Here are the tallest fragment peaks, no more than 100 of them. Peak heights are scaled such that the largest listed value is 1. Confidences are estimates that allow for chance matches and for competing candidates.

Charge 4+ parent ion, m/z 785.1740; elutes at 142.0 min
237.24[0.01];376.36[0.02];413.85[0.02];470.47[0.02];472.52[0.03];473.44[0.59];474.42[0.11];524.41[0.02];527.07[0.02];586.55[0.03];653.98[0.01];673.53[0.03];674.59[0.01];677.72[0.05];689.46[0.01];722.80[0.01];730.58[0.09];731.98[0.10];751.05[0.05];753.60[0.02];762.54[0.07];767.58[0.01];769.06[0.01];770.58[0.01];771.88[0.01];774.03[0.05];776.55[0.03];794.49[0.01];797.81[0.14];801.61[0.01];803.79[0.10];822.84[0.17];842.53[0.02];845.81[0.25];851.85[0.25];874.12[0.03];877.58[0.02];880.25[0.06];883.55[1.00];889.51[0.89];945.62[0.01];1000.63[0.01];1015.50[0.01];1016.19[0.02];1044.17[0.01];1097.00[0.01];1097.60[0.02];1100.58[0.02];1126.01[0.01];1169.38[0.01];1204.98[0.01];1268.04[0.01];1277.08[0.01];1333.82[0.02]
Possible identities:
  [+229.1629]-GEIC[+57.0215]HLLC[+57.0215]K[+229.1629]PEYAYGSAGSLPK[+229.1629] (confident, 99%)
Mods: a TMT 6/10/11-plex tag on the N-terminus, carbamidomethylation on C4, carbamidomethylation on C8, a TMT 6/10/11-plex tag on K9 and a TMT 6/10/11-plex tag on K22 | Chemical formula: C132[13C]12H228N31[15N]3O39S2 | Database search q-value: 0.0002 | Precursor neutral mass: 3136.667 Da | Residues whose order the peaks leave open: G1-L6, L7-A13, S16-A17
Interpreted peaks: 376.36 = y1; 473.44 = y2; 586.55 = y3; 673.53 = y4; 730.58 = y5; 470.47 = b6++; 677.72 = b13+++; 731.98 = b14+++; 751.05 = b15+++; 803.79 = b17+++; 822.84 = b18+++; 851.85 = b19+++; 797.81 = b17-H2O+++ or b17-NH3+++; 845.81 = b19-H2O+++ or b19-NH3+++; 883.55 = b20-H2O+++ or b20-NH3+++; 889.51 = b20+++ or b11-H2O++; 474.42 = y2 isotope; 674.59 = y4 isotope

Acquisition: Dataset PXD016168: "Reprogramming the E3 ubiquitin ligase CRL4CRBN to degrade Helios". The sample comes from Homo sapiens. Experimental condition: run type: fraction series; strain: Jurkat; material: cells; health: T-cell acute lymphoblastic leukemia cell line; time: 4 hours; tmt channels: vehicle (DMSO) x3, ALV1 1 µM, ALV2 1 µM; fraction: 20. The protease here was trypsin. Acquisition: CID on Orbitrap Fusion Lumos. Fragment tolerance: 0.5 m/z.